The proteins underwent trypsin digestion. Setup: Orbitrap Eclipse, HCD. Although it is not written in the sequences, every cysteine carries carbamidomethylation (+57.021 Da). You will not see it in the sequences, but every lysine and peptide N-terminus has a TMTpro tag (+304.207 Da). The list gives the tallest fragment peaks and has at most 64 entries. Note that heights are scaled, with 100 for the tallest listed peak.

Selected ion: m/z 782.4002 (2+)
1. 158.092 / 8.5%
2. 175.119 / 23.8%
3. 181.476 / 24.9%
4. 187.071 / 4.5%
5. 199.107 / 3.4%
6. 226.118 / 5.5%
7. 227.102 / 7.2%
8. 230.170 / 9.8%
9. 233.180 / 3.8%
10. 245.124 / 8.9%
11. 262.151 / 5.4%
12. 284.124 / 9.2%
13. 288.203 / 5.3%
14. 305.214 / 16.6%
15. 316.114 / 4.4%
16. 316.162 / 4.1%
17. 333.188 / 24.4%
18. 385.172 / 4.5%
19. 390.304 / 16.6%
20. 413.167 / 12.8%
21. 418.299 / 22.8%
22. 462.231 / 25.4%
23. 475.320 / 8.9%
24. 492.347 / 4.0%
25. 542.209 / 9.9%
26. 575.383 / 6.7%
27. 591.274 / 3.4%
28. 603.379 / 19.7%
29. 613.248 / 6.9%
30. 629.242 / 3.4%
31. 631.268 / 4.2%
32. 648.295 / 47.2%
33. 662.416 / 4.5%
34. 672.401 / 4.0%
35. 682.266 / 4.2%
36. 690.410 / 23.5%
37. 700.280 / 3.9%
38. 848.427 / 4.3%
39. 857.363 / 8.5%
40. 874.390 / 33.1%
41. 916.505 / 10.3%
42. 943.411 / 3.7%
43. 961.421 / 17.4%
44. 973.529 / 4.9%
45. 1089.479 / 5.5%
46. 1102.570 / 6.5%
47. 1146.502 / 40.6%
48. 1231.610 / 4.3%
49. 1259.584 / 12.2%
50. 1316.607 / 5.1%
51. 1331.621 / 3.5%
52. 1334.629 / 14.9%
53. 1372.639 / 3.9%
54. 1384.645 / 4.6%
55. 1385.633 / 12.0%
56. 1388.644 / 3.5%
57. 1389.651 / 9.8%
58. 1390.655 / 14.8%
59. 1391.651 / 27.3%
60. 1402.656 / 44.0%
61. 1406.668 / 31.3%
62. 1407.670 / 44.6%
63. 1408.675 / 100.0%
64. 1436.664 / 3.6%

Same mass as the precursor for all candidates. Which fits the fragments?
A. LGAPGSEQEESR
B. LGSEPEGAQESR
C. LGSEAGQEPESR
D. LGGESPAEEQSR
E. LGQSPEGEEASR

Pick E, LGQSPEGEEASR. Tally of matched b and y ions: 8 for A, 6 for B, 6 for C, 8 for D and 18 for E.

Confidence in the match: near certain, 99%
Matched peaks: 648.295 y_6, 1146.502 y_11, 874.390 y_8, 462.231 y_4, 333.188 y_3, 175.119 y_1, 690.410 b_4, 418.299 b_1, 603.379 b_3, 961.421 y_9, 305.214 whole tag, 390.304 a_1, 413.167 int(PEGE), 916.505 b_6, 542.209 int(PEGEE), 284.124 int(PEG), 475.320 b_2, 245.124 y_2-17, 857.363 y_8-17, 158.092 y_1-17, 227.102 int(PE), 613.248 int(PEGEEA), 575.383 a_3, 1102.570 b_8, 1089.479 y_10, 262.151 y_2, 973.529 b_7, 187.071 int(EG), 662.416 a_4, 316.114 int(EGE), 1231.610 b_9, 631.268 y_6-17, 316.162 y_3-17, 672.401 b_4-18, 943.411 y_9-18, 591.274 y_5, 199.107 int(PE-28)